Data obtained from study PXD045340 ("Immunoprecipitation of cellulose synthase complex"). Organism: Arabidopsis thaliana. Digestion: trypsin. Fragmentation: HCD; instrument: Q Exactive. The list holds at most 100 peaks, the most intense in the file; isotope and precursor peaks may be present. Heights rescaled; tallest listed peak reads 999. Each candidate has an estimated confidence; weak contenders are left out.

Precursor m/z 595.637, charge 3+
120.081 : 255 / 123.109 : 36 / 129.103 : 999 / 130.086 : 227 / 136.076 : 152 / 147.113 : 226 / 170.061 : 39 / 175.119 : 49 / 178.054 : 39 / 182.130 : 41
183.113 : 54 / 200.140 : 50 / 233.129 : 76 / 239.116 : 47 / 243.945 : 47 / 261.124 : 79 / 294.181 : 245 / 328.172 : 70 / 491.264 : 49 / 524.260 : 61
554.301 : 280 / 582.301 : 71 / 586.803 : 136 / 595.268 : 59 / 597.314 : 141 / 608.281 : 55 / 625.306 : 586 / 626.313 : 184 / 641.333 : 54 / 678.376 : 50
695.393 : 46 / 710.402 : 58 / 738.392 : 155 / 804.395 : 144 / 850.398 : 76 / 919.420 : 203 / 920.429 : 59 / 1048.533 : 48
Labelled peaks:
| m/z | ion |
|---|---|
| 120.08 | F immonium |
| 129.10 | y1-H2O+ |
| 130.09 | y1-NH3+ |
| 136.08 | Y immonium |
| 147.11 | y1+ |
| 233.13 | int. PY-CO |
| 261.12 | int. PY |
| 294.18 | y2+ |
| 328.17 | b2+ |
| 491.26 | b8++ |
| 524.26 | y8++ |
| 554.30 | y4+ |
| 597.31 | a5+ |
| 608.28 | b5-NH3+ |
| 625.31 | b5+ |
| 626.31 | b5+ M+1 |
| 641.33 | y5+ |
| 738.39 | b6+ |
| 804.40 | y6+ |
| 919.42 | y7+ |
| 920.43 | y7+ M+1 |
Rank 1: [+43.0058]-QRPAEIKDYSPYFK
P(correct): 85%
Runners-up: none of these (15%)
Elemental formula: C82H121N21O24
Intensity explained: 82%
Cleavages seen: 9 of 13
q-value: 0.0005
Protein: Keratin, type I cytoskeletal 14 (KRT14, P02533)
Organism: Homo sapiens
Precursor neutral mass: 1783.889 Da
Residues whose order the peaks leave open: Q1-R2, P3-E5, P11-Y12